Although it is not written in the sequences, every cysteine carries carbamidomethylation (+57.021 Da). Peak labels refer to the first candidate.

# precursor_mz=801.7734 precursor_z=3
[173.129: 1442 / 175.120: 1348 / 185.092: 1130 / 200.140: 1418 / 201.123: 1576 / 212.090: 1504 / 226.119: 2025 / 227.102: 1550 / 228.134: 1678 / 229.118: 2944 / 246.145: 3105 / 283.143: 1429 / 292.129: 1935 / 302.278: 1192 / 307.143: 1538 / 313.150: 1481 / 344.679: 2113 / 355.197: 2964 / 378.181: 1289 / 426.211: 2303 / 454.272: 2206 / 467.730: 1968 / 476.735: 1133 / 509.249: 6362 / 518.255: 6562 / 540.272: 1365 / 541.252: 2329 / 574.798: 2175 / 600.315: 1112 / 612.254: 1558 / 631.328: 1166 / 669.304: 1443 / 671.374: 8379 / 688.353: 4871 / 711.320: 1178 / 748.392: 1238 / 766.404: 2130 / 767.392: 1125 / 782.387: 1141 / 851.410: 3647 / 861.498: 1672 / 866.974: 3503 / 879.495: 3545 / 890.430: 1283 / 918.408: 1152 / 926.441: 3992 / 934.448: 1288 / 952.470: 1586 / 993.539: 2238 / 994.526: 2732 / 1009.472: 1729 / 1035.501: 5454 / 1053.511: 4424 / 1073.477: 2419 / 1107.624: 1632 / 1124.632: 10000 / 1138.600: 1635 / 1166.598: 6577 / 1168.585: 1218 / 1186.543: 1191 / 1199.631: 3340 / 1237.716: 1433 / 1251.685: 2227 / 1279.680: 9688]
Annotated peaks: y2 +NI 246.145, y6 671.374, y10 1124.632, y11 +L 1237.716, b6 631.328, b7 +G 688.353, b7++ 344.679, b8 +Y 851.410, b8++ 426.211, b9 +T 952.470, b9++ 476.735, b10 +T 1053.511, b11 +L 1166.598, b12 +L 1279.680, b16++ 866.974, y2-NH3 229.118, b9-H2O 934.448, b9-H2O++ 467.730, b10-H2O 1035.501, b10-H2O++ 518.255, b11-H2O++ 574.798, a11 1138.600, a12 1251.685, int. SI-CO 173.129, int. SI 201.123, int. PQ 226.119, int. PE 227.102, int. PQS 313.150, int. PEK 355.197
Assignment: RAAANFGYTTLLPEKVPQSINI [90%]
Mods: none | Molecular formula: C109H175N29O32 | Calculated monoisotopic mass: 2402.2958 Da | Precursor mass error: +1.1 ppm | Bonds covered: 9 of 21 | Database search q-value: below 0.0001 | Order taken from the database: R1-F6, P13-V16, P17-I20, N21-I22
Another precursor seems to contribute: INTDYQDLEQLM(ox)GSIQYACK (3+), giving b2 228.134, y2 307.143, y3 378.181, y5 669.304, y6 782.387, y8 926.441, y9 1073.477

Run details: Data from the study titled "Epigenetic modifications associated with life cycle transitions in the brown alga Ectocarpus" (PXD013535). The sample is from Ectocarpus siliculosus. Conditions of this sample: strain: Ec32; material: histones from isolated nuclei; extract: acid-extracted histones, SDS-PAGE gel band, protease digest. Digested with trypsin. Instrument: Q Exactive HF-X (fragmentation by HCD).